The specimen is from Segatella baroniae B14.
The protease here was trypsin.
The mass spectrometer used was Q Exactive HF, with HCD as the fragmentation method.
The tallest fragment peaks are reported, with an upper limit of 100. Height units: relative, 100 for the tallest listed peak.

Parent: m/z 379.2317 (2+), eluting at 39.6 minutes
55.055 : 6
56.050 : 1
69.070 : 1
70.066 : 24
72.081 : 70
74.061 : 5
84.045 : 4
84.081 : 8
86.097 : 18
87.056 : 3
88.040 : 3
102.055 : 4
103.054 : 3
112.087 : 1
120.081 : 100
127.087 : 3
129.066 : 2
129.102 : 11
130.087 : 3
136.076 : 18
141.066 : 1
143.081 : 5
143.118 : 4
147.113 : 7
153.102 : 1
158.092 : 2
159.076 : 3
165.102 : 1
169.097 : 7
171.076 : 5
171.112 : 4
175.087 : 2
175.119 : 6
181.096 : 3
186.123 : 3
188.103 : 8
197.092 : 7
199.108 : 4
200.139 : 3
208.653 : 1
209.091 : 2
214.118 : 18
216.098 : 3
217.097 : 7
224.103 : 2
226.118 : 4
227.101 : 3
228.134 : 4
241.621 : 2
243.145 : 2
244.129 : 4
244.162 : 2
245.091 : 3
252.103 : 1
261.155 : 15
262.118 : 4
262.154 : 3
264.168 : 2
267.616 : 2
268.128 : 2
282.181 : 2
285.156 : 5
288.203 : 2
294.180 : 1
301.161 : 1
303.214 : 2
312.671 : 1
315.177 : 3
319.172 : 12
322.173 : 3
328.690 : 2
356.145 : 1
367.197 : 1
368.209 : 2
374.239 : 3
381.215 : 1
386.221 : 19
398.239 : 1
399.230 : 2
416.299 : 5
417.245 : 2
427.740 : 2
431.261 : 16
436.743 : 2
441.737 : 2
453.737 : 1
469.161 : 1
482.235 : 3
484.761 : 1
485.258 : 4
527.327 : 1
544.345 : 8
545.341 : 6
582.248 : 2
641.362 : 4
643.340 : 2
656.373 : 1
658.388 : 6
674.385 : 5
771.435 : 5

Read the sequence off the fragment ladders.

The 2+ precursor at m/z 379.2317 corresponds to a neutral mass of 756.449 Da.

y-ion ladder, read starting at the C-terminus, from H2O plus a proton (19.018):
y1 147.113: +128.095 = K
y2 261.155: +114.042 = N
y3 374.239: +113.084 = L/I
y4 431.261: +57.022 = G
y5 544.345: +113.084 = L/I
y6 658.388: +114.043 = N
Remainder from the last y ion to MH+: 99.07 = V

Result: VNIGINK, 756.449 Da (calculated). Telling L from I takes more than these masses.

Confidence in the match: confident
What each peak is: 147.113 [y1], 261.155 [y2], 374.239 [y3], 431.261 [y4], 544.345 [y5], 658.388 [y6], 214.118 [b2], 129.102 [y1-H2O], 130.087 [y1-NH3], 243.145 [y2-H2O], 244.129 [y2-NH3], 641.362 [y6-NH3], 197.092 [b2-NH3], 367.197 [b4-NH3], 186.123 [a2], 285.156 [internal NIG], 398.239 [internal NIGI], 72.081 [imm V], 84.081 [imm K-NH3], 86.097 [imm L/I], 87.056 [imm N]
Likely interfering peptide: FNTPEELRK [z=3] - 262.118 [b2], 303.214 [y2], 416.299 [y3], 545.341 [y4], 674.385 [y5], 771.435 [y6]